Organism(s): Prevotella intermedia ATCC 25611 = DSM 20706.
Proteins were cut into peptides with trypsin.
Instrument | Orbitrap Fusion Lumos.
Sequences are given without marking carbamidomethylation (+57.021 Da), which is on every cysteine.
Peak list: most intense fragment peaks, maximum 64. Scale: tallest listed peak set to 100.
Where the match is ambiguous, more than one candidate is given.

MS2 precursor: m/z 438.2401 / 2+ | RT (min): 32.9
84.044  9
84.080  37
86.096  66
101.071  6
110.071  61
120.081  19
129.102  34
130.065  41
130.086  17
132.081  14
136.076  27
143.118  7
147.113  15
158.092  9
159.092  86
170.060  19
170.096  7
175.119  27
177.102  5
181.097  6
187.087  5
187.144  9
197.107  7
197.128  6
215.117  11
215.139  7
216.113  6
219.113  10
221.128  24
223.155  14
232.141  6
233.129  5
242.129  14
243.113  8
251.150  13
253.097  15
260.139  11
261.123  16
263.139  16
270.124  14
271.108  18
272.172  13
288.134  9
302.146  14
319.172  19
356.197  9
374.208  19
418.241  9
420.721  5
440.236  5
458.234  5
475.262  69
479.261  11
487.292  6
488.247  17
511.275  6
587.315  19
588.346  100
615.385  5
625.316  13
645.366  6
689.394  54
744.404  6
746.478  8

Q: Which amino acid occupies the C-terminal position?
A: Arginine (R)

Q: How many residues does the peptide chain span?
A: It has 8 residues.

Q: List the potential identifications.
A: WTLGVSGR (confidence 0.99)

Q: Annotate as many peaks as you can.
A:
* 175.119 = y1
* 232.141 = y2
* 319.172 = y3
* 418.241 = y4
* 475.262 = y5
* 588.346 = y6
* 689.394 = y7
* 288.134 = b2
* 158.092 = y1-17
* 215.117 = y2-17
* 302.146 = y3-17
* 270.124 = b2-18
* 260.139 = a2
* 187.144 = int. TL-28
* 197.128 = int. TL-18
* 215.139 = int. TL
* 86.096 = imm(L/I)
* 159.092 = imm(W)

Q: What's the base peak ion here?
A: The ion observed at m/z 588.346 is y6. It represents the last 6 residues (LGVSGR), charge 1+.